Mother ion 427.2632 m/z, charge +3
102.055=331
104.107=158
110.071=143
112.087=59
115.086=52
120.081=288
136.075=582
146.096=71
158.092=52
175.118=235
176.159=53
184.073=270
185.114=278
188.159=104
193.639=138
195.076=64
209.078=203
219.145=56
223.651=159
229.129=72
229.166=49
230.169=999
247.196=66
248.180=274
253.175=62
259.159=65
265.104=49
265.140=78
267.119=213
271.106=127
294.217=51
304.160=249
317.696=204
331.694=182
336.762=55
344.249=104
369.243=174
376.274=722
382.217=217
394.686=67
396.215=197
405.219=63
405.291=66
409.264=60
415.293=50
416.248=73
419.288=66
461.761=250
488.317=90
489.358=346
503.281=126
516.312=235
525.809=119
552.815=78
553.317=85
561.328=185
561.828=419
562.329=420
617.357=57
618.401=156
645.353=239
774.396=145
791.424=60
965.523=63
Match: (+229.16)-ALM(+15.99)TELK(+229.16) - about even
Neutral mass: 1278.768 Da
Identified fragments: 376.274 [y1], 489.358 [y2], 618.401 [y3], 561.328 [b3], 102.055 [E immonium], 230.169 [tag ion]

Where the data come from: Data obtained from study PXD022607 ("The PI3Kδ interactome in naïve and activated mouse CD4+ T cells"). Organism(s): Mus musculus. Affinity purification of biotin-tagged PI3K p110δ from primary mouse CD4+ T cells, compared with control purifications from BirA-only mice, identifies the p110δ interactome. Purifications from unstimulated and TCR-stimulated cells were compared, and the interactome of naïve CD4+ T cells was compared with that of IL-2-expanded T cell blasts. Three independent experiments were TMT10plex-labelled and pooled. Experimental condition: material: CD4+ T cell blasts; extract: streptavidin affinity purification; mixed: p110δ-AviTag vs control pull-down, unstimulated vs TCR-stimulated. Protein cleavage by trypsin. The measurements used Q Exactive Plus as the mass spectrometer and HCD for fragmentation.